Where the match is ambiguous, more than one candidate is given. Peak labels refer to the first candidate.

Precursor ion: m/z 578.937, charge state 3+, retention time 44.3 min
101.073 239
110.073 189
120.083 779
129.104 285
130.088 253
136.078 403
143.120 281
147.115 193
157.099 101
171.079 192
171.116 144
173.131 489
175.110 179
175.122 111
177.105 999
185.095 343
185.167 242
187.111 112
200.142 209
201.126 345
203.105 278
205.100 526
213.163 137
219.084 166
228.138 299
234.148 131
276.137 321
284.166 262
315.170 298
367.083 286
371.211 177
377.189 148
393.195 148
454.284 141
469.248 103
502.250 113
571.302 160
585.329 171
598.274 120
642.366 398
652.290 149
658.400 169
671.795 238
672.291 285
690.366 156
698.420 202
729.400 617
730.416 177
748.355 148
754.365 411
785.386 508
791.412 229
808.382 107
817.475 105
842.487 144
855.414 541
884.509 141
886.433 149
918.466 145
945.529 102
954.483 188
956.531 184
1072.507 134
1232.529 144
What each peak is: y1 +K at 147.12 | y2 +S at 234.15 | y3 +H at 371.21 | y4 +M at 502.25 | y6 +PW at 785.39 | y6++ at 393.20 | y7 +T at 886.43 | y9 +GE at 1072.51 | y10 +C(+57.02) at 1232.53 | b2 +GF at 205.10 | b3 +A at 276.14 | y1-H2O at 129.10 | y1-NH3 at 130.09 | y11-H2O++ at 671.80 | y11-NH3++ at 672.29 | a2 at 177.11 | Q immonium at 101.07 | H immonium at 110.07 | F immonium at 120.08
Assignment: GFAVQC(+57.02)GETPWMHSK (0.99)
Mods: carbamidomethylation on C6
Monoisotopic mass: 1733.7654 Da
Matched intensity: 37%
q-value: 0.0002
Source protein: LD-carboxypeptidase (RAK27_05095, A0AAW9JR87)

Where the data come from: The sample: material: bacterial cells; medium: meat simulation medium; time: exponential growth phase. Protease used: trypsin. Setup: Q Exactive HF-X, HCD.